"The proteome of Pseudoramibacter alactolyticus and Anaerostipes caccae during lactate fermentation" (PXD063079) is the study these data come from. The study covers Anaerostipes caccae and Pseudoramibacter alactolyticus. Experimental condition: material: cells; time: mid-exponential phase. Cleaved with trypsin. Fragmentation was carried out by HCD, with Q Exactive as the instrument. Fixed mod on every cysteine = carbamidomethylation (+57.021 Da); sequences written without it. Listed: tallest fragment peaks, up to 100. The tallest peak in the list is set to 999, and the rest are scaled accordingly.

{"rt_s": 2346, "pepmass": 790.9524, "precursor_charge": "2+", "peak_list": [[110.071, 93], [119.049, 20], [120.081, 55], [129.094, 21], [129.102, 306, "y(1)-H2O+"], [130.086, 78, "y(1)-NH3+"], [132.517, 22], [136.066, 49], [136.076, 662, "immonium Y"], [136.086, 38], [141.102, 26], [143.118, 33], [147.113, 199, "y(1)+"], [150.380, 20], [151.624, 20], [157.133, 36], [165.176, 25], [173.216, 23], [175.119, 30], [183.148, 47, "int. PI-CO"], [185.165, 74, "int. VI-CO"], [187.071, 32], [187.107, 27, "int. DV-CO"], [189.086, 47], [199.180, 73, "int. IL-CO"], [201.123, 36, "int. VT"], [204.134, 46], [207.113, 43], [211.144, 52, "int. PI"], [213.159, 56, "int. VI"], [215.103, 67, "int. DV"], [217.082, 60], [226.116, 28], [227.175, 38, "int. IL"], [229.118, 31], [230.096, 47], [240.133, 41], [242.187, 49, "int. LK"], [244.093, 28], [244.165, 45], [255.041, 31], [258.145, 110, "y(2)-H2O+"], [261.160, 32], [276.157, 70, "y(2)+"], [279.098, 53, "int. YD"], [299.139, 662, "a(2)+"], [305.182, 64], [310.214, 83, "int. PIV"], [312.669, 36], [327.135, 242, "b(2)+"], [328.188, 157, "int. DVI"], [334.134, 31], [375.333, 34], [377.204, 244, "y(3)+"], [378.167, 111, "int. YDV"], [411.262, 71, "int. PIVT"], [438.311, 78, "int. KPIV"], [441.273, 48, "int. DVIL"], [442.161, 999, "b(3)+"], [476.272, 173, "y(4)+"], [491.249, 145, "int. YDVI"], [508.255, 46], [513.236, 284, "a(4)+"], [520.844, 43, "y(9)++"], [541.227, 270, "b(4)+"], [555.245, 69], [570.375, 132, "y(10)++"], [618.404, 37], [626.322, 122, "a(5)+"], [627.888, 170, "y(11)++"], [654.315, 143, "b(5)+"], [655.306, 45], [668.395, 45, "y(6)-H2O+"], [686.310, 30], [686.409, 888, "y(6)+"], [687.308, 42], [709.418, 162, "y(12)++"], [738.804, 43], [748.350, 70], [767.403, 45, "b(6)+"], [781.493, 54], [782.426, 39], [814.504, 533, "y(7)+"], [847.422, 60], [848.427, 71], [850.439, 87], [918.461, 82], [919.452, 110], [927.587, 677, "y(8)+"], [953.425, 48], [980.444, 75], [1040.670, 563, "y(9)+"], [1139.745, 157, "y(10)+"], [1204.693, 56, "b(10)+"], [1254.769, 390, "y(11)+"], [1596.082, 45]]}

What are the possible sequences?
YYDVILKPIVTEK [99%]

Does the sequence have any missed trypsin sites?
No missed cleavages.